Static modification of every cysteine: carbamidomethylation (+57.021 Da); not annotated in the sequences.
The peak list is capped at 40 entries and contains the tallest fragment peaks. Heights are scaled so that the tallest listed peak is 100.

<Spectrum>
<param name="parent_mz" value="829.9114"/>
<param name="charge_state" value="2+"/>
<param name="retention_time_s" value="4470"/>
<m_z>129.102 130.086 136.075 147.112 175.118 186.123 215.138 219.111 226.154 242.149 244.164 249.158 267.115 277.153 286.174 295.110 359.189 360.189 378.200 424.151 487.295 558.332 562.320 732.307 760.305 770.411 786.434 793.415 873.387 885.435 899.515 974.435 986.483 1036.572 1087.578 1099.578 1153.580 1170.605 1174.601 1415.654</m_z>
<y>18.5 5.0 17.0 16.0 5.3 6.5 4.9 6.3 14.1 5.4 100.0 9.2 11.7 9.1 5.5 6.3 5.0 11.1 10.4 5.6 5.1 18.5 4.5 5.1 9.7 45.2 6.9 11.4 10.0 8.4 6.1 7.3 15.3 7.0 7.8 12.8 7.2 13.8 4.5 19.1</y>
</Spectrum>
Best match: YMEAQHLTGGLVDPK
Certainty: 99%
Also possible: -
Mods: none
Molecular formula: C73H115N19O23S
Theoretical neutral mass: 1657.8134 Da
Intensity explained: 55%
Cleavages seen: 9 of 14
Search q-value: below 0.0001
Protein: Envoplakin a (evpla, A0A671YGU6)
Protein's organism: Sparus aurata
Measured neutral mass: 1657.808 Da
Residues the ladder does not order: Y1-M2, A4-Q5, G9-V12
Peak identities: 147.112: y1 +K, 244.164: y2 +P, 359.189: y3 +D, 786.434: y8, 899.515: y9 +L, 1036.572: y10 +H, 295.110: b2 +YM, 424.151: b3 +E, 760.305: b6 +AQH, 873.387: b7 +L, 974.435: b8 +T, 1415.654: b13, 129.102: y1-H2O, 130.086: y1-NH3, 226.154: y2-H2O, 267.115: a2, 732.307: a6, 215.138: LT internal, 136.075: Imm-Y

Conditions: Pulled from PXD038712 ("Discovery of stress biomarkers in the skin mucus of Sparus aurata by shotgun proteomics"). The biological material was derived from Sparus aurata. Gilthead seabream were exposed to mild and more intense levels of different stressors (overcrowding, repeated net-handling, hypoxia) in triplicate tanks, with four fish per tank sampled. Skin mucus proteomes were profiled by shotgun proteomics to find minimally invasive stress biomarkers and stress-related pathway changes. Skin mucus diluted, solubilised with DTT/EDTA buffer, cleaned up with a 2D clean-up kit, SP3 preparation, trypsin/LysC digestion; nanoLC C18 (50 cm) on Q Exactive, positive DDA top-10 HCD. Sample conditions: material: skin mucus; treatment: hypoxia. Proteolytic enzyme: trypsin. Instrument: Q Exactive.